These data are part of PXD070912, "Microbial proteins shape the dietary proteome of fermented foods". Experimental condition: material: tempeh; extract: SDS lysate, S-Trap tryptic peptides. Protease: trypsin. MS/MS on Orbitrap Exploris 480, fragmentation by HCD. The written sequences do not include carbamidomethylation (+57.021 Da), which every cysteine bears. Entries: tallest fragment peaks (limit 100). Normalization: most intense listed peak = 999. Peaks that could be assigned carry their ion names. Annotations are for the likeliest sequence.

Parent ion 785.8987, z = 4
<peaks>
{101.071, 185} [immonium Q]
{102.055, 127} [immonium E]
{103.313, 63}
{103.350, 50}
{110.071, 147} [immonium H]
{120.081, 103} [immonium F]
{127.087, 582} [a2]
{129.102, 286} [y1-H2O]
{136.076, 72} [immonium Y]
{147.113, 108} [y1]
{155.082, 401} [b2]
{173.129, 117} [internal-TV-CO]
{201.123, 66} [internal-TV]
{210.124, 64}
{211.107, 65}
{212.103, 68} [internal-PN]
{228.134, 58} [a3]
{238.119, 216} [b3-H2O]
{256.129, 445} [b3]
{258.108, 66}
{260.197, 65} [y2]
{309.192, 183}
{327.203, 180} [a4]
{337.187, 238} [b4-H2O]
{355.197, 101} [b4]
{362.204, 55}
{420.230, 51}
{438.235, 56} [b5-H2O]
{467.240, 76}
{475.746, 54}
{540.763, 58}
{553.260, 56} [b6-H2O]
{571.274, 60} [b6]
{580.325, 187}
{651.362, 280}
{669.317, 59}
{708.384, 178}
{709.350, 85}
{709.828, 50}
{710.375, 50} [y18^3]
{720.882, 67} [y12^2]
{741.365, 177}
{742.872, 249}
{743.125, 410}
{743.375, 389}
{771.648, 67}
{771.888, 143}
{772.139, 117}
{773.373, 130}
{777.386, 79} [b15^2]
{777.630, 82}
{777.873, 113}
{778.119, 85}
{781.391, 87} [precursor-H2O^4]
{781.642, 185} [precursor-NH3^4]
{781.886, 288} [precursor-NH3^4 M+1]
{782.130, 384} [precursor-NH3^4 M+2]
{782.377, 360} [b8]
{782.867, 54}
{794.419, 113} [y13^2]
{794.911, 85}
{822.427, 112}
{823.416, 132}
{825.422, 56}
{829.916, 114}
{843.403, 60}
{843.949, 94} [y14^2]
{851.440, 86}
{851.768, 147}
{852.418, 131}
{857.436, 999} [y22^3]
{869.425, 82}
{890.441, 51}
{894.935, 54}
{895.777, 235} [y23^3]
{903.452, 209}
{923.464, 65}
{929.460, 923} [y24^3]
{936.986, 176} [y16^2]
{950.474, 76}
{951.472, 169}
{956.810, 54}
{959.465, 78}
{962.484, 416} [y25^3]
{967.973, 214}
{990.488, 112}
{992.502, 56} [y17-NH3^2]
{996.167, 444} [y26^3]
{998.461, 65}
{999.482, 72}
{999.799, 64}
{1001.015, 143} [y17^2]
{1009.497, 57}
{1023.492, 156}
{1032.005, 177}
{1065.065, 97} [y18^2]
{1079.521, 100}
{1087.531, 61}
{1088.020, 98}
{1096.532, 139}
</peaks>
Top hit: GPTVTDPNTEKQGEVFYVPRDENLGHLK
Reliability: almost certain
Formula: C138H214N38O46; Calculated monoisotopic mass: 3139.5574 Da; Precursor neutral mass: 3139.566 Da; Order not shown by the fragments: G1-P2, P7-N8, T9-E10, G13-E14, Y17-H26
Probable co-eluting peptide: RFYLAGNQEQEFLKYQQEQGGHQSQK [z=4] - y3 362.20, b3 467.24, b4 580.33, b5 651.36, b6 708.38, y7 741.37, b7 822.43, y8 869.43, y9 998.46, b9 1079.52